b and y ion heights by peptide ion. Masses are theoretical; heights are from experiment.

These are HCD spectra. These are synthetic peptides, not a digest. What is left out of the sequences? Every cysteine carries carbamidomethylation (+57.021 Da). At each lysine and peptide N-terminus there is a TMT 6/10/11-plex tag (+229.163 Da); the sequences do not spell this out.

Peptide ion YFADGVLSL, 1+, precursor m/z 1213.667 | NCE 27
393.234 190 b1
540.302 220 b2
611.339 220 b3
726.366 999 b4
783.387 240 b5
821.440 20 y8
882.456 849 b6
995.540 669 b7
1082.572 310 b8

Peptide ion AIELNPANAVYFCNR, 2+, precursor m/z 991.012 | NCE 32
175.119 470 y1
289.162 50 y2
301.207 619 b1
414.291 490 b2
449.193 90 y3
543.334 929 b3
596.261 130 y4
656.418 569 b4
759.324 190 y5
770.461 999 b5
858.393 70 y6
867.514 60 b6
929.430 110 y7
938.551 110 b7
1043.473 100 y8
1052.594 110 b8
1114.510 60 y9
1123.631 150 b9
1211.563 869 y10
1222.699 170 b10
1325.606 360 y11
1385.763 70 b11
1438.690 240 y12
1567.732 250 y13
1680.816 110 y14
1806.905 70 b14

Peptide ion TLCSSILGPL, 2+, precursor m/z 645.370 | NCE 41
229.155 999 y2
286.176 200 y3
331.218 150 b1
444.302 180 b2
604.333 180 b3
691.365 220 b4
778.397 669 b5
891.481 240 b6
1004.565 70 b7
1061.586 40 b8

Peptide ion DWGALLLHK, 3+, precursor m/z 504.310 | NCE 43
257.171 749 y2++
313.713 60 y3++
345.197 200 b1
370.255 10 y4++
376.276 999 y1
513.335 649 y2
531.276 70 b2
588.298 430 b3
626.419 180 y3
659.335 979 b4
739.503 40 y4
772.419 500 b5
885.503 110 b6
998.587 10 b7

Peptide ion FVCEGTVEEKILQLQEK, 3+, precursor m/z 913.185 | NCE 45
376.276 400 y1
377.239 999 b1
476.307 370 b2
505.318 200 y2
633.377 150 y3
636.338 170 b3
746.461 140 y4
765.380 160 b4
819.434 80 b10++
822.402 110 b5
874.520 60 y5
875.976 30 b11++
923.449 140 b6
987.604 50 y6
1022.518 60 b7
1100.688 20 y7
1151.560 90 b8
1280.603 60 b9

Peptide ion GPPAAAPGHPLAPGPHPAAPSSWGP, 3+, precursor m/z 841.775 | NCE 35
116.071 190 y1
173.092 300 y2
287.192 120 b1
359.171 60 y3
384.244 60 b2
493.274 420 b9++
541.801 100 b10++
552.334 200 b4
598.343 190 b11++
623.371 509 b5
630.288 140 y6
633.861 240 b12++
682.388 140 b13++
694.409 999 b6
701.325 20 y7
710.899 170 b14++
791.461 20 b7
827.954 260 b16++
848.483 480 b8
869.415 90 y9
876.481 20 b17++
911.999 130 b18++
947.518 140 b19++
985.542 240 b9
1039.560 30 b21++
1160.548 30 y12
1176.116 20 b23++
1195.678 30 b11
1257.601 120 y13
1266.716 110 b12
1328.638 40 y14
1441.722 30 y15
1538.775 80 y16